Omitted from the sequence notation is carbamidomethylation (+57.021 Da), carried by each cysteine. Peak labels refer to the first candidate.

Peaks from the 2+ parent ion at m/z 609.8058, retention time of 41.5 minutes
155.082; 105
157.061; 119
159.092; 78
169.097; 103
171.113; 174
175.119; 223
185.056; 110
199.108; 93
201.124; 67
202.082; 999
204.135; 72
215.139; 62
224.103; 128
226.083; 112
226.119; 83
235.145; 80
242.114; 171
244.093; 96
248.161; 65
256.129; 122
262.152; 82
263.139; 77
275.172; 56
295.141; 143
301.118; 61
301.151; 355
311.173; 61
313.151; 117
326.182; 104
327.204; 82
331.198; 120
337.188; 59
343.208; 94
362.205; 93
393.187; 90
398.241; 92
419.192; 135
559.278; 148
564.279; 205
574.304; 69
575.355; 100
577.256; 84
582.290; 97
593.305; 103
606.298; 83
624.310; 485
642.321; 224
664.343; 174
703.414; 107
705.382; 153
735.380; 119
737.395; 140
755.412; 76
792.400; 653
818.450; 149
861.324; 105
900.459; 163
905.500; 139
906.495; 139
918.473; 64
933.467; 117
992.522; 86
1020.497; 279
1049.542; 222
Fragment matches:
y1	175.12
y2	262.15
y5	575.36
y6	703.41
y7	818.45
y8	933.47
y9	1020.50
y10++	559.28
b2	199.11
y6-H2O++	343.21
a2	171.11
Top hit: TPSDDQSLISR
Probability: 99%
Next best: n/a
Measured neutral mass: 1217.597 Da

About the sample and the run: Cleavage enzyme: trypsin. The peptides were measured on Q Exactive.